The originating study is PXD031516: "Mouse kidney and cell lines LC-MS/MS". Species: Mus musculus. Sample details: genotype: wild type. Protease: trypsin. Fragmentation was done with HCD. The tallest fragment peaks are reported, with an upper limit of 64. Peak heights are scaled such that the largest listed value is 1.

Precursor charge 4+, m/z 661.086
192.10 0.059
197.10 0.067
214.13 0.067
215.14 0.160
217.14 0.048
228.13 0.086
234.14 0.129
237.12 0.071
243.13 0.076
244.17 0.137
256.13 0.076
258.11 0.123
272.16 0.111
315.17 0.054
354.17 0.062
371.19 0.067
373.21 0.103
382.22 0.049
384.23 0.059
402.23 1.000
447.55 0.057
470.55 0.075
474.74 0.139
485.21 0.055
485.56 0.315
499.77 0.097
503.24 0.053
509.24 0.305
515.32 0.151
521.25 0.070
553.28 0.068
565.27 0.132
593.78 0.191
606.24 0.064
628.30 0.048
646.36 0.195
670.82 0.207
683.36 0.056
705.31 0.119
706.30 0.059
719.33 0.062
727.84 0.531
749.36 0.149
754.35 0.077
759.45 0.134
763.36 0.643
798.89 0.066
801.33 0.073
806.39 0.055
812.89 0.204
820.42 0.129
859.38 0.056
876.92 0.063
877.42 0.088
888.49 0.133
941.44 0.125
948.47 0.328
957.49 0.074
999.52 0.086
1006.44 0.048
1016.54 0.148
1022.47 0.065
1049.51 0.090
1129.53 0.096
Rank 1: GRPAPGFHHGDGPGNAVQEIMIPASK via the M+1 peak
Confidence: 90%
Could also be: n/a
PTMs: none | Monoisotopic mass: 2639.3027 Da | Explained intensity: 74% | Order taken from the database: G1-R2, P3-A4, P5-F7, G10-D11, P13-G14, P23-A24, S25-K26
Matched peaks:
  234.14 y2
  402.23 y4
  515.32 y5
  646.36 y6
  759.45 y7
  888.49 y8
  1016.54 y9
  214.13 b2
  382.22 b4
  683.36 b7
  820.42 b8
  957.49 b9
  1129.53 b11
  565.27 b11++
  593.78 b12++
  670.82 b14++
  447.55 b14+++
  727.84 b15++
  485.56 b15+++
  763.36 b16++
  509.24 b16+++
  812.89 b17++
  876.92 b18++
  941.44 b19++
  384.23 y4-H2O
  315.17 y6-NH3++
  999.52 y9-NH3
  499.77 y9-H2O++
  197.10 b2-NH3
  719.33 b15-NH3++
  754.35 b16-H2O++
  215.14 internal EI-CO
  228.13 internal VQ
  243.13 internal EI
  256.13 internal PAS
  258.11 internal QE
  371.19 internal QEI
  877.42 b18++ iso1